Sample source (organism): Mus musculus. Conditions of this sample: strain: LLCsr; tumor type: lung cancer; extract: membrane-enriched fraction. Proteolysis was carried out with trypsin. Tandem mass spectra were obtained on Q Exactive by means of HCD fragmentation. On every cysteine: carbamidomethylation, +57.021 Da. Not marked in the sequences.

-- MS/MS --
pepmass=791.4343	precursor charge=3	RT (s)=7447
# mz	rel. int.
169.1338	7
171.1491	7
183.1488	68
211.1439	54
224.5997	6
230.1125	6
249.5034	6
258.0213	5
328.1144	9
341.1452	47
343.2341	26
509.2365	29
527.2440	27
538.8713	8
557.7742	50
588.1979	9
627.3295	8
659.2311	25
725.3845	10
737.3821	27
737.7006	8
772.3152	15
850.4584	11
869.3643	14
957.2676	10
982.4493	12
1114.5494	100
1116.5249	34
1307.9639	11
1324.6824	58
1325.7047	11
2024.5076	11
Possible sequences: {"VVPNESVPIIPIPDDMEAIPVK": "low"}
Neutral mass: 2371.281 Da
Peak identities: a2 = 171.1491; int PDD = 328.1144; int PNE = 341.1452; y3 = 343.2341; int PNESV = 527.2440; y10²⁺ = 557.7742; int PDDME = 588.1979; int PDDMEA = 659.2311; b7 = 725.3845; y10 = 1114.5494; y12 = 1324.6824